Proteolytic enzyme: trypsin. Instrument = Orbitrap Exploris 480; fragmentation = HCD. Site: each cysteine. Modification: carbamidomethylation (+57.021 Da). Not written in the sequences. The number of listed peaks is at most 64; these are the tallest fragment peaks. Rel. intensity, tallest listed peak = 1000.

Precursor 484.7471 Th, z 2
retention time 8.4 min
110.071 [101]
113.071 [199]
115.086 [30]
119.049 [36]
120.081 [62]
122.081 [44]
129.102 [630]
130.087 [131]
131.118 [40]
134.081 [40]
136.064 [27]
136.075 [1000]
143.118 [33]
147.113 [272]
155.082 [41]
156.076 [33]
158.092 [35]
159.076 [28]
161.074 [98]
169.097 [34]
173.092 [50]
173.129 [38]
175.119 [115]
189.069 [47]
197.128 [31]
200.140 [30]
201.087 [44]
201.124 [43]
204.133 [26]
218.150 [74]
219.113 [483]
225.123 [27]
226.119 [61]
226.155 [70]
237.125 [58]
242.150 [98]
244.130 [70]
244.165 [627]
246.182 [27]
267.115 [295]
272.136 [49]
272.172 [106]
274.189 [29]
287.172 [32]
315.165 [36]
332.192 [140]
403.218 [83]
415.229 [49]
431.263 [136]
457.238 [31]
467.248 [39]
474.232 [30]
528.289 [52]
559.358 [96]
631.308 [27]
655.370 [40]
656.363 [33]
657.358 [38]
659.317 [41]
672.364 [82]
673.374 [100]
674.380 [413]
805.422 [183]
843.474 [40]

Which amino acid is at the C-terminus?
K (lysine).

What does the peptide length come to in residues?
8 amino acid residues.

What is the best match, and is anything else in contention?
1. YMDKVNAK	secure, 99%

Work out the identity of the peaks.
129.10 → y1-H2O
130.09 → y1-NH3
136.08 → immonium Y
147.11 → y1
200.14 → y2-H2O
201.12 → y2-NH3
218.15 → y2
244.13 → int(DK)
267.12 → a2
315.17 → y3-NH3
332.19 → y3
403.22 → y7 2+
431.26 → y4
457.24 → int(DKVN)
559.36 → y5
656.36 → y6-H2O
657.36 → y6-NH3
674.38 → y6
805.42 → y7